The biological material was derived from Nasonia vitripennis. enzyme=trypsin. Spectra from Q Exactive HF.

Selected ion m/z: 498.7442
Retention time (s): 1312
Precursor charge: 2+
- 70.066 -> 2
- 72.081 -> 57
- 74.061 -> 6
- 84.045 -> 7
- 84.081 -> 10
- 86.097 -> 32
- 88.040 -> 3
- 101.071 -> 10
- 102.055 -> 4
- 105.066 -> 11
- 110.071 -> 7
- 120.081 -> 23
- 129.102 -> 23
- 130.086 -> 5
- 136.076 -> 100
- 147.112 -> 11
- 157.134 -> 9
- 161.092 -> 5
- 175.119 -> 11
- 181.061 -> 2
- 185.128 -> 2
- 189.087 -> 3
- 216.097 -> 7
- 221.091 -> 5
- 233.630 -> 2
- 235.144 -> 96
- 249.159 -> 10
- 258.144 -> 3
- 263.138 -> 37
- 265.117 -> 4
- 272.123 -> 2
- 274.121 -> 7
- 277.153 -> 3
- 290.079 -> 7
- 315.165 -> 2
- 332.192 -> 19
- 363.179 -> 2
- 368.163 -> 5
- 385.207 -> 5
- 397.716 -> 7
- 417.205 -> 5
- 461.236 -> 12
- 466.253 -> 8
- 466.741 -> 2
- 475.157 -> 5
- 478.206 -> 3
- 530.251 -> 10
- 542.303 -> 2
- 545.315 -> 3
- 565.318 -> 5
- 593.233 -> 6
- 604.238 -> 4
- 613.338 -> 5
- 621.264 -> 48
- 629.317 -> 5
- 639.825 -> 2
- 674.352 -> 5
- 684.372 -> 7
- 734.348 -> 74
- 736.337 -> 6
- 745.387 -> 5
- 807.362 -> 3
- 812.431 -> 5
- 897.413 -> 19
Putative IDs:
  VYIC(+57.02)EGQK (very strong)
Modifications: carbamidomethylation on C4
Molecular formula: C43H69N11O14S
Calculated mass: 995.4746 Da
Precursor mass error: -0.8 ppm
Matched intensity: 74%
Bond coverage: 6 of 7
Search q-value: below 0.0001
Neutral mass: 995.474 Da
Order not fixed by the main ion series: G6-Q7
Fragment annotation:
imm. Y 136.076
a2 235.144
y6 734.348
imm. V 72.081
y5 621.264
b2 263.138
imm. L/I 86.097
y1-H2O 129.102
y7 897.413
y3 332.192
y4 461.236
y1 147.112
imm. K-NH3 84.081
imm. Q 101.071
int. YI-CO 249.159
int. C(+57.02)E 290.079
int. IC(+57.02) 274.121
imm. E-H2O 84.045
int. C(+57.02)EGQ 475.157
y1-NH3 130.086
y5-NH3 604.238
imm. E 102.055
y2-NH3 258.144
int. YI 277.153
y3-NH3 315.165